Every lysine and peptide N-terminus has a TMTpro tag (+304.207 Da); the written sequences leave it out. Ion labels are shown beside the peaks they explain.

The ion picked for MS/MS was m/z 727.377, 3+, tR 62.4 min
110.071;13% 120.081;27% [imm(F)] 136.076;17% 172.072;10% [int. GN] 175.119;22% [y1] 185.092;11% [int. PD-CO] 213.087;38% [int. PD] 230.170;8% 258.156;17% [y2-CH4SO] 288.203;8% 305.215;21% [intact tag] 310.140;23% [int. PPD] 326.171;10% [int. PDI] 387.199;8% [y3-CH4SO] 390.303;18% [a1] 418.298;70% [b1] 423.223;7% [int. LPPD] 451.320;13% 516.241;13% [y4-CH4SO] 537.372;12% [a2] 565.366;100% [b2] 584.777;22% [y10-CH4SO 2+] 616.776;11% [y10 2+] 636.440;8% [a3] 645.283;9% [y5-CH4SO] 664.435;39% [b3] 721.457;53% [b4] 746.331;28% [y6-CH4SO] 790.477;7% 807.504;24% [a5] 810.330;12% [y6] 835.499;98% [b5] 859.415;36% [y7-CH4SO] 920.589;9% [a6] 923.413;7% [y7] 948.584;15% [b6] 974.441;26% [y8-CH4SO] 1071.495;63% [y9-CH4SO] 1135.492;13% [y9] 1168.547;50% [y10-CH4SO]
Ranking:
1. LFVGNLPPDITEEEM(ox)R (0.99)
Calculated mass: 2179.1156 Da; Matched intensity: 93%; Cleavages seen: 10 of 15; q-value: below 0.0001; Protein: Non-POU domain-containing octamer-binding protein (NONO, Q15233); Protein positions: 76-91

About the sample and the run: Biological source: Homo sapiens. Recorded for this sample: strain: LNCaP; material: nuclear lysate. The digestion used trypsin. Spectra were recorded on Orbitrap Exploris 480 using HCD fragmentation.